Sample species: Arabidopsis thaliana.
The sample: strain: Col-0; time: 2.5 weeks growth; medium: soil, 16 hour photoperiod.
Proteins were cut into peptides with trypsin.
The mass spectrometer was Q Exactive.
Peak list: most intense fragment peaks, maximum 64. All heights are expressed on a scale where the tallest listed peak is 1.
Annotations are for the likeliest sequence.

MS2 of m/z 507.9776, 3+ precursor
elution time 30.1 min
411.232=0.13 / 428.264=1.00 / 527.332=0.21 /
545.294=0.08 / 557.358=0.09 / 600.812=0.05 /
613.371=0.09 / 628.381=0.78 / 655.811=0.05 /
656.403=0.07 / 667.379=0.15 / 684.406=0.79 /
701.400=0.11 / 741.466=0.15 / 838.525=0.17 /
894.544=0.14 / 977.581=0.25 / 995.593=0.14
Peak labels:
mz,ion
428.26,y_4
527.33,y_5
613.37,b_6
628.38,y_6
667.38,b_7-NH3
684.41,b_7
741.47,y_7
838.53,y_8
894.54,b_9
977.58,b_10-H2O
995.59,b_10
Suggested sequence: KVLNTGAPITVPVGR
Reliability: probable
Could also be: none
Mods: none | Bonds covered: 6 of 14 | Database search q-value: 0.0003